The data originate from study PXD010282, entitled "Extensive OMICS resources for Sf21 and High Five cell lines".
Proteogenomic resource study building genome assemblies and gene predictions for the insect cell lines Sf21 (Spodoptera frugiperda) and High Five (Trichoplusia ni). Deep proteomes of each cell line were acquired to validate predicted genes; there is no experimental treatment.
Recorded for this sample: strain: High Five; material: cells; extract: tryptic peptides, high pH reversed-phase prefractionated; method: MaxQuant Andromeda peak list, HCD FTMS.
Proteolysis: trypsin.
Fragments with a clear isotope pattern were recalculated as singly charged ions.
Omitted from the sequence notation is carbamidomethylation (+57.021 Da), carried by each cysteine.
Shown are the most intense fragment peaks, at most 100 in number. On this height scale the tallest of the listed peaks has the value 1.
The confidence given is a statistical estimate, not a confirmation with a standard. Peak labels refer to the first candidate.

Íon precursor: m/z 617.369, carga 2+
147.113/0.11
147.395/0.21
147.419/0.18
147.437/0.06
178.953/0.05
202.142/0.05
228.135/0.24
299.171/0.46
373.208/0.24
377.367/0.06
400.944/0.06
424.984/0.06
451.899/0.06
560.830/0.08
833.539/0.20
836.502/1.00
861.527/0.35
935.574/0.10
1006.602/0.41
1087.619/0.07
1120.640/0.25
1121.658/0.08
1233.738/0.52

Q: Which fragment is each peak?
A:
m/z 147.113: y1 +K
m/z 373.208: y3 +PE
m/z 836.502: y7
m/z 935.574: y8 +V
m/z 1006.602: y9 +A
m/z 1120.640: y10 +N
m/z 560.830: y10^2
m/z 228.135: b2 +IN
m/z 299.171: b3 +A
m/z 861.527: b8
m/z 1087.619: b10 +PE
m/z 833.539: a8
m/z 1233.738: p

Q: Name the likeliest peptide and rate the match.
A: INAVPRPIPEK
Confidence: secure

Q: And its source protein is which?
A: Transmembrane 9 superfamily member (LOC118269116, A0A9R0D4G3, Spodoptera frugiperda), residues 416 to 426; it is shared, with other genes numbering 1.

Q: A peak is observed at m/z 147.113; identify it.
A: m/z 147.113 is assigned as y1, that is, the last residue (K), charge 1+.

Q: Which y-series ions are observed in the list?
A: y1, y3, y7, y8, y9 and y10.